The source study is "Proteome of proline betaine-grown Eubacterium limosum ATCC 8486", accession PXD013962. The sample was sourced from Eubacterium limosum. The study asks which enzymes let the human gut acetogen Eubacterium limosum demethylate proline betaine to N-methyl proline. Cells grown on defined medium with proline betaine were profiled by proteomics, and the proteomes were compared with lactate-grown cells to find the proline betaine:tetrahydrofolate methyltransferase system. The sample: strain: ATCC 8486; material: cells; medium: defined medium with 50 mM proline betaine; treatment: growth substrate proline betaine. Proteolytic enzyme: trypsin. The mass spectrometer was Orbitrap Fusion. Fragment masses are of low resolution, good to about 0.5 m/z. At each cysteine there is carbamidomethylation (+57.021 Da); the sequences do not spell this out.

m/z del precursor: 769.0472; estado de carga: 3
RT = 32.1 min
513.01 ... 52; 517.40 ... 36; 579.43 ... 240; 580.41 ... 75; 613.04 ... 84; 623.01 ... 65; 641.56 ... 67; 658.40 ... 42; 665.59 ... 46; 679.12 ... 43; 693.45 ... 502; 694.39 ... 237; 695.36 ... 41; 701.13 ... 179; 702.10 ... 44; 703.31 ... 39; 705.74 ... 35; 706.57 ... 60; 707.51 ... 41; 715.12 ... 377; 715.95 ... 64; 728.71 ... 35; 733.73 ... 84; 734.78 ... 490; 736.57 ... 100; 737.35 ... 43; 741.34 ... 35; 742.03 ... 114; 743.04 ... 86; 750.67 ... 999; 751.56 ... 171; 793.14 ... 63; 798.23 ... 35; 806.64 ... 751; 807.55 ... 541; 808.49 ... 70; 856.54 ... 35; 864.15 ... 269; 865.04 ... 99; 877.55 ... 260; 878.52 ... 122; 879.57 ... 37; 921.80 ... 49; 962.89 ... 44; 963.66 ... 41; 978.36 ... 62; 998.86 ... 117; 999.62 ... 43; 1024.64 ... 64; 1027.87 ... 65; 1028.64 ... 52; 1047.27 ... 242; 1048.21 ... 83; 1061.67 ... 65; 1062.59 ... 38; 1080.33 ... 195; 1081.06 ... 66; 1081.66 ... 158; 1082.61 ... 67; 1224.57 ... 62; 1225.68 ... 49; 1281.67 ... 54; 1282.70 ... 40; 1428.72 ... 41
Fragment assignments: y(5) = 579.43, y(6) = 693.45, y(7) = 806.64, y(8) = 877.55, y(9) = 1024.64, y(9)^2 = 513.01, y(10) = 1081.66, y(11)^2 = 623.01, y(18)^2 = 1047.27, b(9) = 1061.67, b(10) = 1224.57, b(10)^2 = 613.04, b(11) = 1281.67, b(11)^2 = 641.56, b(12) = 1428.72, b(12)^2 = 715.12, b(13)^2 = 750.67, b(15)^2 = 864.15, b(18)^2 = 998.86, b(19)^2 = 1080.33, y(5) M+1 = 580.41, y(6) M+1 = 694.39, y(8) M+1 = 878.52, b(9) M+1 = 1062.59, y(10) M+1 = 1082.61, b(10) M+1 = 1225.68, b(11) M+1 = 1282.70
Candidate: IVSNEAHYFYGFAINPTAYK, probability 0.99
Intensity explained: 62%; Bonds covered: 10 of 19; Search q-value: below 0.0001; Measured neutral mass: 2304.120 Da; Order not fixed by the main ion series: I1-V2, S3-F9, P16-A18